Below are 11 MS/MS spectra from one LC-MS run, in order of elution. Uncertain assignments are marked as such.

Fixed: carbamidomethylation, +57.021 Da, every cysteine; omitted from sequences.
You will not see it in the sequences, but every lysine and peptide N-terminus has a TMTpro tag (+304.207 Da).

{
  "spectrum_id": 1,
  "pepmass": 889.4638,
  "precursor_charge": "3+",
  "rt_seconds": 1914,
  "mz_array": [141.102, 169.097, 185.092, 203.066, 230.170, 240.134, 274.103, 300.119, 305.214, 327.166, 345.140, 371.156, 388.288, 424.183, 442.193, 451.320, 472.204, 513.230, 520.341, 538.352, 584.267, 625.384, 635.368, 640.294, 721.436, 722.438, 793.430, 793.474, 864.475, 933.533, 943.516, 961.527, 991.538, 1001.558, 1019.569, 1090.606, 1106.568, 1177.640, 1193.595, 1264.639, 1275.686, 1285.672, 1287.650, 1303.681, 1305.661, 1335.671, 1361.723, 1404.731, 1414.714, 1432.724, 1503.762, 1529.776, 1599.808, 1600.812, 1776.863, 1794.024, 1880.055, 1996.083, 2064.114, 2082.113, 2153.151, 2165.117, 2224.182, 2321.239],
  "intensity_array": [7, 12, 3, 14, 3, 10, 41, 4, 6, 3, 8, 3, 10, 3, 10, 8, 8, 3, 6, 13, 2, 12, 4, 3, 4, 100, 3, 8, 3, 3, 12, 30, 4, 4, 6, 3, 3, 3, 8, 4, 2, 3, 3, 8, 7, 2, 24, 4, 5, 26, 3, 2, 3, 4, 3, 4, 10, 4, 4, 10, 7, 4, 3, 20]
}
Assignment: unassigned

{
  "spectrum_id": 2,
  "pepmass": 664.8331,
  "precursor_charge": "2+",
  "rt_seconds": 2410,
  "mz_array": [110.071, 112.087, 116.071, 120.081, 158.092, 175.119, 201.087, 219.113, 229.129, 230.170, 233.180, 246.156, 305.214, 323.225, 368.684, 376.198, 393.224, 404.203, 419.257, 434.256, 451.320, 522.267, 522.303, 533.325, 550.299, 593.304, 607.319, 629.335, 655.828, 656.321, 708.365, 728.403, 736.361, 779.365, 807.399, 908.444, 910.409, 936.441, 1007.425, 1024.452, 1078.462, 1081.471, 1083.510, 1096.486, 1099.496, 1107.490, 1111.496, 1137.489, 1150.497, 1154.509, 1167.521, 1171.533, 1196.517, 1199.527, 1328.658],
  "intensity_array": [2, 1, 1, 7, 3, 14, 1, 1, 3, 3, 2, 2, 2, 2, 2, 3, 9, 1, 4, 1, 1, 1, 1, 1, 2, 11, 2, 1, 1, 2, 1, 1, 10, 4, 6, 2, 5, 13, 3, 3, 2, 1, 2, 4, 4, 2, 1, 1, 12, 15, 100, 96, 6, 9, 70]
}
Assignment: NMGEAEFAR 0.99
Chemical formula: C50[13C]7H90N14[15N]2O18S | Error: +0.1 ppm | Source protein: Actinin, alpha 1 (Actn1, Q6T487) | Cleavage: one end was not made by the enzyme
Assigned peaks:
- precursor, 1328.658
- y(1), 175.119
- b(6), 936.441
- y(5), 593.304
- b(4), 736.361
- y(3), 393.224
- imm(F), 120.081
- b(5), 807.399
- y(8), 910.409
- y(7), 779.365
- b(1), 419.257
- y(2)-NH3, 229.129
- y(1)-NH3, 158.092
- y(3)-NH3, 376.198
- b(7), 1083.510
- b(3), 607.319
- b(2), 550.299
- tag ion, 305.214
- precursor-NH3++, 656.321
- y(2), 246.156
- a(6), 908.444
- y(4), 522.267
- a(4), 708.365
- a(2), 522.303
- precursor-H2O++, 655.828
- imm(R-NH3), 112.087

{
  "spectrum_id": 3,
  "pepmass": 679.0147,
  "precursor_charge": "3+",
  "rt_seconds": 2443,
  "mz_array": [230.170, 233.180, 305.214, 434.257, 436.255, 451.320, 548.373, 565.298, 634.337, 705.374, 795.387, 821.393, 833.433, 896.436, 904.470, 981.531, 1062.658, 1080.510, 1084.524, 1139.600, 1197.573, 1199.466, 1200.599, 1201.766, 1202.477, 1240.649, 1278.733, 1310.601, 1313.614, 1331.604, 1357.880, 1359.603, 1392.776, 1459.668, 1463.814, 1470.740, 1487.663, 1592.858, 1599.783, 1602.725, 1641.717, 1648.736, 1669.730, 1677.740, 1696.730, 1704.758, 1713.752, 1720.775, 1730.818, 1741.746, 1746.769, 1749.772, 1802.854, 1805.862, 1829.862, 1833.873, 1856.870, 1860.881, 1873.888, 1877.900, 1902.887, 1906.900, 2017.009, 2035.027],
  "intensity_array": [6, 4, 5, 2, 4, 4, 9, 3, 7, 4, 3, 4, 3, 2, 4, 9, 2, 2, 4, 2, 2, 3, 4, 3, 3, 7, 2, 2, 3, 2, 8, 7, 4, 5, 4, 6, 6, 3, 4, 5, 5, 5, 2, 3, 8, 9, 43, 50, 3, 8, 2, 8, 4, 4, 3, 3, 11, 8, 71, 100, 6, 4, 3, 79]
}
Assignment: METETSAPGEQPK with a sodium ion in place of a proton (+21.982 Da) (unlocalised) 0.40 / none of these 0.60
Assigned peaks:
- precursor, 2035.027
- y(2), 548.373
- y(6), 981.531
- y(9), 1240.649
- b(10), 1359.603
- b(11), 1487.663
- y(11), 1470.740
- a(11), 1459.668
- tag ion, 305.214
- y(12), 1599.783
- y(1), 451.320
- b(1), 436.255
- b(4), 795.387
- b(2), 565.298
- a(10), 1331.604
- y(8), 1139.600
- b(5), 896.436

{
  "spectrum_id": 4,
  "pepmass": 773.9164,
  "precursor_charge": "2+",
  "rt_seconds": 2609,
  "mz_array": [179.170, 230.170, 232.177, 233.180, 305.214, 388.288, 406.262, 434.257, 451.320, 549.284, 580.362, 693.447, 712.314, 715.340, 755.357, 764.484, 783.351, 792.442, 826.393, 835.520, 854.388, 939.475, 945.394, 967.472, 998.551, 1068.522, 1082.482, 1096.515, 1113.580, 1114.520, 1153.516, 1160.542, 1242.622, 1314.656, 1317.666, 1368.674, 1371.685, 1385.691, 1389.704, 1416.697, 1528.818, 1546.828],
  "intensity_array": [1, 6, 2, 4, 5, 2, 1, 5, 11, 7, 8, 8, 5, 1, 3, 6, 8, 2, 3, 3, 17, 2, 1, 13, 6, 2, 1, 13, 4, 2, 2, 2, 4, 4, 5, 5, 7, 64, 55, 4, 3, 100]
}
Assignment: EDM[Dioxidation]AALEK 0.90
Chemical formula: C53[13C]14H113N11[15N]4O23S | Error: -1.5 ppm
Assigned peaks:
- precursor, 1546.828
- b(5), 854.388
- b(7), 1096.515
- b(6), 967.472
- y(1), 451.320
- b(4), 783.351
- y(2), 580.362
- y(3), 693.447
- b(2), 549.284
- y(6), 998.551
- y(4), 764.484
- b(1), 434.257
- b(3), 712.314
- tag ion, 305.214
- y(7), 1113.580
- a(4), 755.357
- y(5), 835.520
- a(5), 826.393
- a(6), 939.475
- a(7), 1068.522
- a(1), 406.262

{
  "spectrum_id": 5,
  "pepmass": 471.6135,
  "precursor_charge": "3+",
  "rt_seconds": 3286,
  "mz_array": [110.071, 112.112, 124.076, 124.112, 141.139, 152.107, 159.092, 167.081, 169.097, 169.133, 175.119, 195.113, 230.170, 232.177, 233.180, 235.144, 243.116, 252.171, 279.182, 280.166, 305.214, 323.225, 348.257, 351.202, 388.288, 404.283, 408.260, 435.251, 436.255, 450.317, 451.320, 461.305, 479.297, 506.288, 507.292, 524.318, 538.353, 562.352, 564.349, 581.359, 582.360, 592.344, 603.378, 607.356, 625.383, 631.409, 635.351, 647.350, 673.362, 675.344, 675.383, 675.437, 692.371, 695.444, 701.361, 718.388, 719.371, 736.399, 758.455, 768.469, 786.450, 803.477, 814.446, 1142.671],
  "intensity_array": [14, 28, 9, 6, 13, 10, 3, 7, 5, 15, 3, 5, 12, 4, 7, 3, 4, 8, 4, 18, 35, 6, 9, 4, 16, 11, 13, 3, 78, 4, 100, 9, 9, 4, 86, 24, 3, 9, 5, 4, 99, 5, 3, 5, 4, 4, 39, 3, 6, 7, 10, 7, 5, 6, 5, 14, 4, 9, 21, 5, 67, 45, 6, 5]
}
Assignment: MAQT[Dehydrated]IMK 0.90
Chemical formula: C50[13C]14H111N11[15N]4O15S2 | Error: +0.7 ppm | Source protein: V-type proton ATPase subunit D (Atp6v1d, A0A8I6A161)
Assigned peaks:
- y(1), 451.320
- y(2), 582.360
- b(2), 507.292
- b(1), 436.255
- b(3), 635.351
- tag ion, 305.214
- b(4), 718.388
- a(1), 408.260
- a(2), 479.297
- y(3), 695.444
- b(5)-NH3, 814.446
- a(3), 607.356
- y(2)-H2O, 564.349
- b(4)-NH3, 701.361

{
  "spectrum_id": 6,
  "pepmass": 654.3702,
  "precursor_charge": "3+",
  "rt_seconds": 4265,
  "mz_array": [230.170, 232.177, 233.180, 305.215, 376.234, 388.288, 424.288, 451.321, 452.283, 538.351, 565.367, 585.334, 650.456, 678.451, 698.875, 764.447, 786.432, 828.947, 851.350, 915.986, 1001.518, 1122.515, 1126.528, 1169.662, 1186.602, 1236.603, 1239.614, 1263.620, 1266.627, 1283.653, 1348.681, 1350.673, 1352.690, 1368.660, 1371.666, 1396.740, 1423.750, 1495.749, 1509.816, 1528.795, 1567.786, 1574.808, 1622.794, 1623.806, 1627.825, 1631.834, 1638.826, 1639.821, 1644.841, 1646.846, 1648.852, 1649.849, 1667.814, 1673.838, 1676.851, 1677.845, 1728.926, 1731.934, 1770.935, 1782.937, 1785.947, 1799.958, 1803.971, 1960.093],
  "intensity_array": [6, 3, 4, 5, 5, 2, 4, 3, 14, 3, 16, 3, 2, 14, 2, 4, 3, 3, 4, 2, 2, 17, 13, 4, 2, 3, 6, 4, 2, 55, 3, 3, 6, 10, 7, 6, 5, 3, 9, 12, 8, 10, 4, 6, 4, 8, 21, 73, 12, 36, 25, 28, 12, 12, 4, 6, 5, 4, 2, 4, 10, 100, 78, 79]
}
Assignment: FLIPNASQPESK with a sodium ion in place of a proton (+21.982 Da); the site is not settled 0.90
Source protein: 14-3-3 protein zeta/delta (Ywhaz, P63102)
Assigned peaks:
- y(9), 1283.653
- b(2), 565.367
- b(1), 452.283
- b(3), 678.451
- y(11), 1509.816
- y(10), 1396.740
- tag ion, 305.215
- b(10), 1423.750
- a(1), 424.288
- y(2), 538.351
- y(1), 451.321
- y(4), 786.432
- a(3), 650.456
- y(8), 1186.602
- y(10)++, 698.875
- y(9)-NH3, 1266.627
- y(6), 1001.518

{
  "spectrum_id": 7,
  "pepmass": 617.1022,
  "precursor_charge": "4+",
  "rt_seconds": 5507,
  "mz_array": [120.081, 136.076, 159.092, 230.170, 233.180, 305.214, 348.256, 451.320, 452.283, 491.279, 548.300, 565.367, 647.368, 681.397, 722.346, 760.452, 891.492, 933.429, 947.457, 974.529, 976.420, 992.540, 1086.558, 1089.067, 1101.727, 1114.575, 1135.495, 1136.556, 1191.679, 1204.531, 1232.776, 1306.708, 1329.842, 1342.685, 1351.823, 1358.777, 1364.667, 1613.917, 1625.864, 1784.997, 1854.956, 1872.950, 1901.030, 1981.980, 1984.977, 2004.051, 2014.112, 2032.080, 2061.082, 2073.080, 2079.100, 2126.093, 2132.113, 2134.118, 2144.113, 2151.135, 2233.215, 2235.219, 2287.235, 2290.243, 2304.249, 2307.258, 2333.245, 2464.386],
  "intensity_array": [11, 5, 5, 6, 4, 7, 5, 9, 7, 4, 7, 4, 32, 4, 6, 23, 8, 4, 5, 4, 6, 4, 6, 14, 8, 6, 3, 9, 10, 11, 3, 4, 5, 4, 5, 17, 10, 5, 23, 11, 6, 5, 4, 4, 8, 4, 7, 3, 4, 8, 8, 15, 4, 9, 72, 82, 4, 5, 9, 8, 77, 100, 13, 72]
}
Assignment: FLDTAFDLDAFKK with a sodium ion in place of a proton (+21.982 Da) (unlocalised) 0.40 / none of these 0.60
Assigned peaks:
- imm(F), 120.081
- b(9), 1364.667
- y(1), 451.320
- b(7), 1136.556
- y(4), 1101.727
- y(12), 2014.112
- tag ion, 305.214
- b(1), 452.283
- y(6), 1329.842
- y(8), 1613.917
- y(11), 1901.030
- b(2), 565.367

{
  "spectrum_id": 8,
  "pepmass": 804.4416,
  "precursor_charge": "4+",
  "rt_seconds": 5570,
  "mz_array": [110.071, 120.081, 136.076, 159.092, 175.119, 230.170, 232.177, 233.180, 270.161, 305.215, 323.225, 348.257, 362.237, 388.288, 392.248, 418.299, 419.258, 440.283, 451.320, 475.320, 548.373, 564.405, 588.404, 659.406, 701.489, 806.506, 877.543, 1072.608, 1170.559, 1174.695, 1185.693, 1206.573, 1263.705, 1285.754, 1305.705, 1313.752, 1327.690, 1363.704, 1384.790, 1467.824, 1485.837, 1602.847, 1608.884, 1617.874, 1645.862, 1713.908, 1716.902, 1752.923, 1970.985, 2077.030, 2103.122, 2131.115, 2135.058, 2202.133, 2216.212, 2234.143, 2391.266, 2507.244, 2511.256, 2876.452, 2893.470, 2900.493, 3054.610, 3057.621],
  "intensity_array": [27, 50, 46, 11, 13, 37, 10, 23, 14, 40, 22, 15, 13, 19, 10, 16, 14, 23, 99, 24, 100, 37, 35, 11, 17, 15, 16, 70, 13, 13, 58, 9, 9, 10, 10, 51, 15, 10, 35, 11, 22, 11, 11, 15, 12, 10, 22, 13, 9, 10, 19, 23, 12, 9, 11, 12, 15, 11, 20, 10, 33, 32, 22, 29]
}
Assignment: GLLLSCIEDKNPCIFFEPK + a sodium ion in place of a proton (+21.982 Da) (site open) 0.90
Source protein: 2-oxoisovalerate dehydrogenase subunit beta, mitochondrial (Bckdhb, P35738)
Assigned peaks:
- y(2), 548.373
- y(1), 451.320
- imm(F), 120.081
- tag ion, 305.215
- b(3), 588.404
- b(2), 475.320
- b(13), 2131.115
- a(13), 2103.122
- b(4), 701.489
- b(9), 1327.690
- b(15), 2391.266
- b(1), 362.237
- y(3)-H2O, 659.406

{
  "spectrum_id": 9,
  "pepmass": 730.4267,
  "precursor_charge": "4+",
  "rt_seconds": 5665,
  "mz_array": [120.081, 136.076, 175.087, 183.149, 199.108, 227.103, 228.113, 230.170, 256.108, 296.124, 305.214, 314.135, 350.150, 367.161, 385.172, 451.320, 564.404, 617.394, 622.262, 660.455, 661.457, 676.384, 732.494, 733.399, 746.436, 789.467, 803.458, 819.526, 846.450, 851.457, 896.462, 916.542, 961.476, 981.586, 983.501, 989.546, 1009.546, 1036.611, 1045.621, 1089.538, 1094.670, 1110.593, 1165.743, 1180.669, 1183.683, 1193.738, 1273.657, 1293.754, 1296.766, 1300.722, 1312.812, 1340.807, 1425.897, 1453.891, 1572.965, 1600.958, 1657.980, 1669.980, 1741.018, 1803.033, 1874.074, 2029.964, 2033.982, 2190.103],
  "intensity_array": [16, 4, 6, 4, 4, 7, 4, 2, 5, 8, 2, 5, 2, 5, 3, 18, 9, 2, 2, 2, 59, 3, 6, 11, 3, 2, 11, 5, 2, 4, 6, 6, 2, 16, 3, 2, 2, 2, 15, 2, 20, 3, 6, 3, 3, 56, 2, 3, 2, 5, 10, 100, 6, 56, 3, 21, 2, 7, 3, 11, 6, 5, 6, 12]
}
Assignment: KEDLVFIFW[Oxidation]APESAPLK 0.90
Chemical formula: C121[13C]21H219N23[15N]6O35 | Error: +0.1 ppm
Assigned peaks:
- b(6), 1340.807
- y(3), 661.457
- b(7), 1453.891
- b(5), 1193.738
- b(8), 1600.958
- b(4), 1094.670
- y(1), 451.320
- imm(F), 120.081
- b(3), 981.586
- y(7), 1045.621
- b(9), 1803.033
- y(10)++, 733.399
- a(6), 1312.812
- y(2), 564.404
- internal PES-H2O, 296.124
- internal PE, 227.103
- a(7), 1425.897
- b(10), 1874.074
- y(4), 732.494
- a(5), 1165.743
- y(5), 819.526
- internal PES, 314.135
- y(9)-H2O, 1300.722
- internal PE-CO, 199.108
- a(8), 1572.965
- internal APES, 385.172
- internal FW[Oxidation], 350.150
- tag ion, 305.214

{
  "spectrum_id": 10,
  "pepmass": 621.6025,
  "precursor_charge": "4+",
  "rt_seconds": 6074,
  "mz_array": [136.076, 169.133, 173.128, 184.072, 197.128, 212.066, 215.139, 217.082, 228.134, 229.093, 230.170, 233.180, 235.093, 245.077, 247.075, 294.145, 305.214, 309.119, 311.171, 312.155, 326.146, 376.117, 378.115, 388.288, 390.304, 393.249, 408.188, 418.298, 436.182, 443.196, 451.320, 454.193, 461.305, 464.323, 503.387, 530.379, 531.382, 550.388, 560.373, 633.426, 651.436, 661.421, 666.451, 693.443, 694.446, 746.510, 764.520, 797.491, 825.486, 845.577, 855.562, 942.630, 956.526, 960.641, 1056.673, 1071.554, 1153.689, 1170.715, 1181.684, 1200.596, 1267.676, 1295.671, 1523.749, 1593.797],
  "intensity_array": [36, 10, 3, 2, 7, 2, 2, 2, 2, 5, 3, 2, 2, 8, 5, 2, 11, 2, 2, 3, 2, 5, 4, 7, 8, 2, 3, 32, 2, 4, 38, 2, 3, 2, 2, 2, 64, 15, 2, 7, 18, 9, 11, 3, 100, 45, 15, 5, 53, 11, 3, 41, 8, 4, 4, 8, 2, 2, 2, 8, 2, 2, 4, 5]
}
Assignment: no peptide assigned

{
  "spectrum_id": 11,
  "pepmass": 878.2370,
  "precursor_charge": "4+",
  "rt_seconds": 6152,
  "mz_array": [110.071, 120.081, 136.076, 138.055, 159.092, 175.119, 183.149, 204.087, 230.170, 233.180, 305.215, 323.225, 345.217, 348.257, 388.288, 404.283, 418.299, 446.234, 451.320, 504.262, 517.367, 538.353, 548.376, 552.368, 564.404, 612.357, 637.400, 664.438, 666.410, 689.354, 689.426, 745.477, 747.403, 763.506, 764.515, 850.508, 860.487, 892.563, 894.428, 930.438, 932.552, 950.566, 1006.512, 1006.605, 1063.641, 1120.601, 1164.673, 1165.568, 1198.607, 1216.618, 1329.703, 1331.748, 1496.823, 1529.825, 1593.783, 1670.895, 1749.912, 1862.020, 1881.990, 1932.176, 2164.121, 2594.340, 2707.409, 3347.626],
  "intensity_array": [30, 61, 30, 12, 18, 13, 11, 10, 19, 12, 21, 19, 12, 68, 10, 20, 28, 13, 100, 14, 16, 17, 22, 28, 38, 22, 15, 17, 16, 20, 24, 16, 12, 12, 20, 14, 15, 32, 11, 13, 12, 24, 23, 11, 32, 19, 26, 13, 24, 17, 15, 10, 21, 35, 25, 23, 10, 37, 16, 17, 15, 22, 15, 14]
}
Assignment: IIGFGSALLEEVDPNPANFVGAGIIHTK + a sodium ion in place of a proton (+21.982 Da) (site open) 0.40 / none of these 0.60
Assigned peaks:
- y(1), 451.320
- imm(F), 120.081
- b(8), 1063.641
- imm(H), 110.071
- y(2), 552.368
- b(1), 418.299
- b(7), 950.566
- y(3), 689.426
- b(13), 1670.895
- tag ion, 305.215
- b(15), 1881.990
- b(18), 2164.121
- y(3)++, 345.217
- b(7)-H2O, 932.552

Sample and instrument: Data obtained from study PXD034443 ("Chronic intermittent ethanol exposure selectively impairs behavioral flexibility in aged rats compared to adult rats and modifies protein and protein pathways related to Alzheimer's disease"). The sample material stems from Rattus norvegicus. The sample: material: hippocampus; time: aged (70 weeks old at start); tmt mix: ethanol gavage and water gavage rats; fraction: 15. Enzyme: trypsin. Data acquired on Q Exactive HF.